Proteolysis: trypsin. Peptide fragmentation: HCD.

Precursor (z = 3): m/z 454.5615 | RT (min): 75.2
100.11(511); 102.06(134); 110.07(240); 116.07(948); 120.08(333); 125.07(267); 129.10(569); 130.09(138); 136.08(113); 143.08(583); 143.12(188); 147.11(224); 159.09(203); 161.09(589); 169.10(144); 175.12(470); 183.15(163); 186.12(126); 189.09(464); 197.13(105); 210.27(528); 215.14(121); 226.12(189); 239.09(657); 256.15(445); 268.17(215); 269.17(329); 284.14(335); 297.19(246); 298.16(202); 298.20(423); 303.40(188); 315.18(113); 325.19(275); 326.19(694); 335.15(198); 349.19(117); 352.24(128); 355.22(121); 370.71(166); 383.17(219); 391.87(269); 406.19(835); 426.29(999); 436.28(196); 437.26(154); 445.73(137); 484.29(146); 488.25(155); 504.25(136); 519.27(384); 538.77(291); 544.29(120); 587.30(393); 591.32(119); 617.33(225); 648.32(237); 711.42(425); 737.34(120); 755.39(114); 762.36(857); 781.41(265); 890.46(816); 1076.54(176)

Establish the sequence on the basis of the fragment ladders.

Precursor at m/z 454.5615 and 3+, hence neutral mass 1360.663 Da.

Reading the y ions from the C-terminus, with water plus a proton (19.018) as the start:
y1 175.12: +156.10 = R
y2 335.15: +160.03 = C(+57.02)
y3 406.19: +71.04 = A
y4 519.27: +113.08 = L/I
y5 648.32: +129.05 = E
y6 762.36: +114.04 = N
y7 890.46: +128.10 = K
y8 1076.54: +186.08 = W
From: last y ion; to: whole peptide (MH+); difference: 285.13 = a gap that fits E + R, or V + W (order open)

That gives [gap 285.13]WKNELAC[Carbamidomethyl]R; these steps do not settle the rest. L stands for leucine or isoleucine, which have the same mass.

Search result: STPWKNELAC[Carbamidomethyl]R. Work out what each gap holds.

285.13 = STP (calculated 285.132)
Peptide mass: 1360.656 Da (calculated).

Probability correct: 0.99
Marked peaks: 175.12 [y1]; 335.15 [y2]; 406.19 [y3]; 519.27 [y4]; 648.32 [y5]; 762.36 [y6]; 890.46 [y7]; 445.73 [y7^2+]; 1076.54 [y8]; 538.77 [y8^2+]; 587.30 [y9^2+]; 391.87 [y9^3+]; 189.09 [b2]; 161.09 [a2]; 102.06 [imm. E]; 159.09 [imm. W]